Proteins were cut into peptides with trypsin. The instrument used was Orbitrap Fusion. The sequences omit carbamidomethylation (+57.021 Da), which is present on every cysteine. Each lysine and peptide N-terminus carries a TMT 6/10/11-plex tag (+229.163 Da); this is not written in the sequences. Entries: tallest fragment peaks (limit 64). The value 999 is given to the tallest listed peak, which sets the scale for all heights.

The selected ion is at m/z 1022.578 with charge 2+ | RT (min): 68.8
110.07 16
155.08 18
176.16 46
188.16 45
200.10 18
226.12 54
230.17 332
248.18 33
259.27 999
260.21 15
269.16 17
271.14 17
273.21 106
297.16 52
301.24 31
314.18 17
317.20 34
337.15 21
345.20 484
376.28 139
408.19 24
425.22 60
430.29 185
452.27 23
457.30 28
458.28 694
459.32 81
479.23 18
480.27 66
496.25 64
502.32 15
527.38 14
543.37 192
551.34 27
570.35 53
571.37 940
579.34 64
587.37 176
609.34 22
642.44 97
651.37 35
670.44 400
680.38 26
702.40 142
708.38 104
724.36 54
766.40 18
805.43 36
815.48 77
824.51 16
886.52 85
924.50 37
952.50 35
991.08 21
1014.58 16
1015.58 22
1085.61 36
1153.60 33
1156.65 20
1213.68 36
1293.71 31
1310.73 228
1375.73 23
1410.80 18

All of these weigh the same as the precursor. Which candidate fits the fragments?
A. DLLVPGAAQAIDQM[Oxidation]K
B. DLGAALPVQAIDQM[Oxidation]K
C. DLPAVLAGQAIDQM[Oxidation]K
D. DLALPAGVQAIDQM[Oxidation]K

Candidate A. Count the b and y ions that match: 8 for A, 5 for B, 5 for C and 5 for D.

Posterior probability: 99%
Identified fragments:
mz,ion
571.37,b3
458.28,b2
345.20,b1
670.44,b4
230.17,whole tag
1310.73,y11-CH4SO
543.37,a3
430.29,a2
587.37,y3-CH4SO
702.40,y4-CH4SO
376.28,y1
642.44,a4
886.52,y6-CH4SO
459.32,y2-CH4SO
815.48,y5-CH4SO
496.25,int PGAAQA
425.22,int PGAAQ
226.12,int PGA
297.16,int PGAA
1213.68,y10-CH4SO
1085.61,y8-CH4SO
651.37,y3
317.20,a1
1156.65,y9-CH4SO
766.40,y4
200.10,int AQ
155.08,int PG
271.14,int AAQ
824.51,b6
1014.58,y7-CH4SO